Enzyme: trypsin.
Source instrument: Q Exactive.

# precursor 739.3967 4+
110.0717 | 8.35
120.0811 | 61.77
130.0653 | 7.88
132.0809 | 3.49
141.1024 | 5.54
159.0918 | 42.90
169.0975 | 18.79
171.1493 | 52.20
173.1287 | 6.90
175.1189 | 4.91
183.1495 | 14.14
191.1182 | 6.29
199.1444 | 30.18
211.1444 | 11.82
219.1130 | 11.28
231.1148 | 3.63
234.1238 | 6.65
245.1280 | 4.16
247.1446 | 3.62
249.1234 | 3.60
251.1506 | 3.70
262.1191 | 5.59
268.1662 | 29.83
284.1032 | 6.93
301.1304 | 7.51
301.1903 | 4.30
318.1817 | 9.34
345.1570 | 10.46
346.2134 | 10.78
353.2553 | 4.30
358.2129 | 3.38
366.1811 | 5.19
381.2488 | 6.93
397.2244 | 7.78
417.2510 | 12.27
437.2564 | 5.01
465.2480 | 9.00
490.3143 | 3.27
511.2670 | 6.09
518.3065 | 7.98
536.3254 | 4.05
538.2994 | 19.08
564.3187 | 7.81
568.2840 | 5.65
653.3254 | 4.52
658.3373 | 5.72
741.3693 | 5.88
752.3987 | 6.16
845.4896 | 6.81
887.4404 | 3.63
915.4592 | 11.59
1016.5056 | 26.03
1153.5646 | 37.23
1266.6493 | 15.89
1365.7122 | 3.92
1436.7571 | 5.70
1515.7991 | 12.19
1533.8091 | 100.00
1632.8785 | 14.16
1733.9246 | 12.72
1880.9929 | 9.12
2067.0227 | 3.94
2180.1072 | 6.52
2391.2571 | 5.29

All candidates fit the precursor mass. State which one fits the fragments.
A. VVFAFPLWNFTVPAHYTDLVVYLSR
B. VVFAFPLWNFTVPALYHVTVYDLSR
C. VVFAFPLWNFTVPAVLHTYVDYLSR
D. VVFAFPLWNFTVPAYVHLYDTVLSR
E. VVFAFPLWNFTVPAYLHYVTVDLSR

C, sequence VVFAFPLWNFTVPAVLHTYVDYLSR.

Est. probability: 99%
Assignments: 110.0717 (immonium H), 120.0811 (immonium F), 141.1024 (internal-PA-CO), 159.0918 (immonium W), 169.0975 (internal-PA), 171.1493 (a2), 175.1189 (y1), 183.1495 (internal-PL-CO), 191.1182 (internal-FA-CO), 199.1444 (b2), 211.1444 (internal-PL), 219.1130 (internal-FA), 231.1148 (internal-FT-H2O), 234.1238 (internal-NF-CO), 245.1280 (y2-NH3), 247.1446 (internal-VF), 249.1234 (internal-FT), 251.1506 (internal-LH), 262.1191 (internal-NF), 268.1662 (internal-VPA), 301.1304 (internal-WN), 318.1817 (internal-VFA), 346.2134 (b3), 358.2129 (y3-NH3), 366.1811 (internal-FAF), 381.2488 (internal-PAVL), 397.2244 (internal-PLW), 417.2510 (b4), 465.2480 (internal-VFAF), 511.2670 (internal-PLWN), 518.3065 (internal-PAVLH), 536.3254 (a5), 538.2994 (y4), 564.3187 (b5), 568.2840 (y9-H2O²⁺), 653.3254 (y5), 658.3373 (internal-PLWNF), 752.3987 (y6), 915.4592 (y7), 1016.5056 (y8), 1153.5646 (y9), 1266.6493 (y10), 1365.7122 (y11), 1436.7571 (y12), 1515.7991 (y13-H2O), 1533.8091 (y13), 1632.8785 (y14), 1733.9246 (y15), 1880.9929 (y16), 2391.2571 (y20)